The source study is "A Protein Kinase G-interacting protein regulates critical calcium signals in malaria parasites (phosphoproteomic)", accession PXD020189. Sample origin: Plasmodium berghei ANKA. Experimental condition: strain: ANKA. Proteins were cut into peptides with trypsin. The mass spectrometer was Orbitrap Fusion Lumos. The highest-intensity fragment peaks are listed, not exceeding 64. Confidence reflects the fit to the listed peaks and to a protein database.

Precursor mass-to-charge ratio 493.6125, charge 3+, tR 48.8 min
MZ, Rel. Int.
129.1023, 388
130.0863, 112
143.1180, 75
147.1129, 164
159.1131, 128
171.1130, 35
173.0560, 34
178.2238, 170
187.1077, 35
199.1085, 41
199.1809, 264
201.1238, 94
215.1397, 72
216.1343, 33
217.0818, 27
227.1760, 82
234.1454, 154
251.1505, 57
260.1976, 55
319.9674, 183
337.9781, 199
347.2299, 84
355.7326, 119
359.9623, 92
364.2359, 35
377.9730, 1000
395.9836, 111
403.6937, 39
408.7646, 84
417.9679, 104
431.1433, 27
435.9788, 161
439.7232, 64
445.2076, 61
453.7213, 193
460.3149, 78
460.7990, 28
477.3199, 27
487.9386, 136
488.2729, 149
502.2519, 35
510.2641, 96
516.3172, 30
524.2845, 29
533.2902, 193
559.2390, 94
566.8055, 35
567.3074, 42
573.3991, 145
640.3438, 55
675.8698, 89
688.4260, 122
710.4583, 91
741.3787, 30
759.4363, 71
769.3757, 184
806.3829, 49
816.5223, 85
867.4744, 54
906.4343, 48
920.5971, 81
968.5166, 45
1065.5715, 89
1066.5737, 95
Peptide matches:
1. KGDEEPIHIILSK	0.99
Bond coverage: 8 of 12; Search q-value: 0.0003; Source protein: Uncharacterized protein (PBANKA_1419000, A0A509ARB9); Residues: 523-535; Species: Plasmodium berghei; Observed mass: 1477.816 Da
Assigned peaks: y1 at 147.1129, y2 at 234.1454, y3 at 347.2299, y4 at 460.3149, y5 at 573.3991, y6 at 710.4583, y6++ at 355.7326, y8 at 920.5971, y8++ at 460.7990, y12++ at 675.8698, b5 at 559.2390, b7 at 769.3757, b8 at 906.4343, b8++ at 453.7213, b9++ at 510.2641, b10++ at 566.8055, y1-H2O at 129.1023, y1-NH3 at 130.0863, y2-H2O at 216.1343, y9-H2O++ at 516.3172, b8-NH3++ at 445.2076, a7 at 741.3787, parent-NH3+++ at 487.9386, internal IHI at 364.2359, internal GDEE at 431.1433, internal IHII at 477.3199, parent-NH3+++ M+1 at 488.2729, b10++ M+1 at 567.3074
Probable second peptide in the scan: IISVPTNIHNEIK/3 at m/z 493.28, with b2 at 227.1760, y2 at 260.1976, y5 at 640.3438, y7 at 867.4744, y8 at 968.5166, y9 at 1065.5715